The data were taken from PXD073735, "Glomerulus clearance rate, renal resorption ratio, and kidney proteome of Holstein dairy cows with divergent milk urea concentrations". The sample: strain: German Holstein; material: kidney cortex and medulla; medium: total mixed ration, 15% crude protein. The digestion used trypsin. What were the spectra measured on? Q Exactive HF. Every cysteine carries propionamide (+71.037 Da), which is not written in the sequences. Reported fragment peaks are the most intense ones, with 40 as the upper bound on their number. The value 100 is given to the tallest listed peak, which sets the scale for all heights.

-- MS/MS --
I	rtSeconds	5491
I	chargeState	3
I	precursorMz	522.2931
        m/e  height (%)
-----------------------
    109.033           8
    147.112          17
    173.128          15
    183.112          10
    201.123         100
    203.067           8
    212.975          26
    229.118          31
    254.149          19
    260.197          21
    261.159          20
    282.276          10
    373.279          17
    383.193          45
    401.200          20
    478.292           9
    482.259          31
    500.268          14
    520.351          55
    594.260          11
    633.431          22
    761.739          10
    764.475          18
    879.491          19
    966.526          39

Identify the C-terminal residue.
Lysine, symbol K.

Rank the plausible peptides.
DLATVVSDMIFLLK (prob. 99%)

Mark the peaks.
| m/z | ion |
|---|---|
| 147.112 | y_1 |
| 260.197 | y_2 |
| 373.279 | y_3 |
| 520.351 | y_4 |
| 633.431 | y_5 |
| 764.475 | y_6 |
| 879.491 | y_7 |
| 966.526 | y_8 |
| 229.118 | b_2 |
| 401.200 | b_4 |
| 500.268 | b_5 |
| 383.193 | b_4-H2O |
| 482.259 | b_5-H2O |
| 201.123 | a_2 |
| 203.067 | int SD |
| 261.159 | int IF |